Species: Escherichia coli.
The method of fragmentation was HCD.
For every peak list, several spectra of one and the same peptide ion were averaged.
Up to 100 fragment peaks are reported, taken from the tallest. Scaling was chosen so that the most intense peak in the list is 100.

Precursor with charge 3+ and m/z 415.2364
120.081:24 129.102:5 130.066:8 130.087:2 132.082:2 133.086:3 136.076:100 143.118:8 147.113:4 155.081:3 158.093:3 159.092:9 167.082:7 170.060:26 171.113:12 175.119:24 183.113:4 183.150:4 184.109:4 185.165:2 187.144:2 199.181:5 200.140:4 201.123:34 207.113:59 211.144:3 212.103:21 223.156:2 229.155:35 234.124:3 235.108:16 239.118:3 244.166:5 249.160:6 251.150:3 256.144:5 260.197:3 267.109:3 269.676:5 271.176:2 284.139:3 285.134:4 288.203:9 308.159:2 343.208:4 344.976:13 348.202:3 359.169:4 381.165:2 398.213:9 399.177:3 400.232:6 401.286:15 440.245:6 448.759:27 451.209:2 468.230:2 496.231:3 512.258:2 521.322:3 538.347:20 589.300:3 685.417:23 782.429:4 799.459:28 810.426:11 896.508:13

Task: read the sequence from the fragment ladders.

A precursor at m/z 415.2364 with charge 3+ means a neutral mass of 1242.687 Da.

Stepping through the y ions from the C-terminus, beginning from water plus a proton (19.018):
y1 175.119: +156.101 = R
y2 288.203: +113.084 = L/I
y3 401.286: +113.083 = L/I
y4 538.347: +137.061 = H
y5 685.417: +147.070 = F
y6 799.459: +114.042 = N
y7 896.508: +97.049 = P
Beyond the last y ion, up to the whole peptide (MH+): 347.19 = a stretch of undetermined residues

These singly charged ions give only part of the sequence: [gap 347.19]PNFHLLR. Leu and Ile weigh the same, so both are written L.

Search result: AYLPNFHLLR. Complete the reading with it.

347.19 Da is AYL, whose residues add up to 347.185.
The whole peptide comes to 1242.687 Da, against 1242.687 measured.

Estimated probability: 99%
Annotation: 175.119 y1+, 288.203 y2+, 401.286 y3+, 538.347 y4+, 269.676 y4++, 685.417 y5+, 343.208 y5++, 799.459 y6+, 400.232 y6++, 896.508 y7+, 448.759 y7++, 235.108 b2+, 158.093 y1-NH3+, 271.176 y2-NH3+, 521.322 y4-NH3+, 782.429 y6-NH3+, 440.245 y7-NH3++, 207.113 a2+, 183.150 int(LP-CO), 184.109 int(PN-CO), 211.144 int(LP), 212.103 int(PN), 223.156 int(HL-CO), 251.150 int(HL), 285.134 int(FH), 359.169 int(PNF), 398.213 int(FHL), 399.177 int(NFH), 496.231 int(PNFH), 512.258 int(NFHL), 120.081 imm F, 136.076 imm Y